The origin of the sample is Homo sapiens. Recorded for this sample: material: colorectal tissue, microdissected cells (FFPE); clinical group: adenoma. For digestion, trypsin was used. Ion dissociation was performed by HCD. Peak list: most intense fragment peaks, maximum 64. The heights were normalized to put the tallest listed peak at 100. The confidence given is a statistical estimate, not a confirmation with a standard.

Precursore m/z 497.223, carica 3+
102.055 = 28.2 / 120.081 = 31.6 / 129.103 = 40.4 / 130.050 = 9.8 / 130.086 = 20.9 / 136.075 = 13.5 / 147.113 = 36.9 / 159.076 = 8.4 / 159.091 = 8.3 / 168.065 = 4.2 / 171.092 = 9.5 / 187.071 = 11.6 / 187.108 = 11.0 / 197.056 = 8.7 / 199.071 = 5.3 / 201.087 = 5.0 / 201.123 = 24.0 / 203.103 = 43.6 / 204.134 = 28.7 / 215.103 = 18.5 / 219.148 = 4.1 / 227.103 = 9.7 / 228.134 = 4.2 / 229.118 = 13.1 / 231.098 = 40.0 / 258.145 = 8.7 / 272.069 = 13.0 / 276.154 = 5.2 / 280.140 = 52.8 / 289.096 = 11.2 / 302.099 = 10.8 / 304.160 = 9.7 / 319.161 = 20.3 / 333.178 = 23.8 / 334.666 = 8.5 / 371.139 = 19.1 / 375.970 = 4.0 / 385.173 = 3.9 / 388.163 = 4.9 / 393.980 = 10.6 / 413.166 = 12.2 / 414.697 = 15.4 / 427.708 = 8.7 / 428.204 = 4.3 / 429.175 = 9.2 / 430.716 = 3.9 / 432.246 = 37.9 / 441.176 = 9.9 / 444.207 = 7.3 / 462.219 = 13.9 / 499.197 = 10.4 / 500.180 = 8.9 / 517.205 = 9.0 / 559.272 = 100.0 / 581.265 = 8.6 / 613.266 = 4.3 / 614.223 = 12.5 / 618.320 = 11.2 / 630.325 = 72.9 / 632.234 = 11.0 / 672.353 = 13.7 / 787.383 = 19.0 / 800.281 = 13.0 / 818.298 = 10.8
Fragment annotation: {"E immonium": 102.055, "y1-H2O": 129.103, "y1-NH3": 130.086, "y1": 147.113, "y2-H2O": 258.145, "b2-NH3": 272.069, "y2": 276.154, "y5(2+)": 280.140, "b2": 289.096, "int(N(+0.98)AD)": 302.099, "y3": 333.178, "b3-NH3": 371.139, "b3": 388.163, "int(PEGE)": 413.166, "y4-H2O": 444.207, "y4": 462.219, "b4-H2O": 499.197, "b4-NH3": 500.180, "b4": 517.205, "y5": 559.272, "b5-H2O": 614.223, "b5": 632.234, "y6": 672.353, "y7": 787.383, "b7-H2O": 800.281, "b7": 818.298}
Candidates, best first: {"QC(+57.02)VEN(+0.98)ADLPEGEK": "firm, 99%"}
Modified residues: carbamidomethylation on C2 and deamidation on N5; Formula: C60H96N16O26S; Calculated monoisotopic mass: 1488.6402 Da; Intensity explained: 48%; Cleavages seen: 11 of 12; From protein: 26S proteasome non-ATPase regulatory subunit 1 (PSMD1, Q99460); Neutral mass: 1488.647 Da